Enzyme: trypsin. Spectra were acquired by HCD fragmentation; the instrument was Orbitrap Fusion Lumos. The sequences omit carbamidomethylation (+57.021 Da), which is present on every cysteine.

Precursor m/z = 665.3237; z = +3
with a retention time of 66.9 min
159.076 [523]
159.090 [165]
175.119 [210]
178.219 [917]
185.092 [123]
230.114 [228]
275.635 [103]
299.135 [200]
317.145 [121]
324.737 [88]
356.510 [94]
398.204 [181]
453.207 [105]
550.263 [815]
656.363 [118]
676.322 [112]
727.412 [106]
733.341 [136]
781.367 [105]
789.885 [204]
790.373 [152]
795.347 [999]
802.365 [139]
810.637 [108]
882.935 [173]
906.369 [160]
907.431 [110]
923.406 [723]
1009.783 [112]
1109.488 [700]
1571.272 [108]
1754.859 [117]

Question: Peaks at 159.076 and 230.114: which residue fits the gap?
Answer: Gap 71.038: alanine (A), residue mass 71.037.

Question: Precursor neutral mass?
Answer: The m/z less the proton mass (1.00728), all multiplied by 3, is 1992.949 Da.

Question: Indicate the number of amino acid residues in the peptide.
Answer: 16 amino acid residues.

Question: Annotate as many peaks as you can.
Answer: [(175.119, "y1"), (453.207, "y3"), (550.263, "y4"), (275.635, "y4²⁺"), (795.347, "y6"), (923.406, "y7"), (1109.488, "y8"), (676.322, "y9²⁺"), (733.341, "y10²⁺"), (789.885, "y11²⁺"), (882.935, "y13²⁺"), (159.076, "b2"), (230.114, "b3"), (317.145, "b4"), (906.369, "y7-NH3"), (781.367, "y11-NH3²⁺"), (299.135, "b4-H2O"), (398.204, "b5-H2O"), (159.090, "imm. W")]

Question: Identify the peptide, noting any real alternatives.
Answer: TGASVLNK[+114.0429]WQMNPYDR [0.99]

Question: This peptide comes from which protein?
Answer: ATP-dependent RNA helicase DDX1 (DDX1, Q92499), residues 83 to 98.

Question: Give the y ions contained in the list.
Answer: y1, y3, y4, y6, y7, y8, y9, y10, y11 and y13.